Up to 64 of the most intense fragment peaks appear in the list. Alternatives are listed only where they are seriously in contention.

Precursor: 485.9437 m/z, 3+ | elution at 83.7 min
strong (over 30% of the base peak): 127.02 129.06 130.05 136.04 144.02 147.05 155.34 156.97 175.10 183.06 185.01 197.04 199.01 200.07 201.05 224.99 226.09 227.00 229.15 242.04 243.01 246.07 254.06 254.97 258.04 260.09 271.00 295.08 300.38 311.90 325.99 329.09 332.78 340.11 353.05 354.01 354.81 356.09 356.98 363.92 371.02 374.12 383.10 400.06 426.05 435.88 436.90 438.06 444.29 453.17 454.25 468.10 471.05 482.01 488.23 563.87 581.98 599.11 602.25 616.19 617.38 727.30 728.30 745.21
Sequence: K[Carbamyl]VEAQLQELQVK, good, 90%
Modified residues: carbamylation on K1
Precursor error: -0.0 ppm
Intensity explained: 16%
Bond coverage: 8 of 11
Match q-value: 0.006
From protein: Myosin-9 (MYH9, P35579)
Residues: 1249-1260
Residues the ladder does not order: K1-V2, L6-Q7, E8-L9
Peak assignments:
mz,ion
147.05,y1
246.07,y2
271.00,b2
374.12,y3
400.06,b3
471.05,b4
599.11,b5
616.19,y5
617.38,y5 isotope

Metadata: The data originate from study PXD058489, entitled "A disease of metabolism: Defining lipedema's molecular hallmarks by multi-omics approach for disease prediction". The sample was prepared from Homo sapiens. The sample: run type: fraction series; material: subcutaneous adipose tissue; fraction: gel slice 1. Proteolytic enzyme: trypsin. Measured on Orbitrap Fusion Lumos. Fragment tolerance: 0.5 m/z.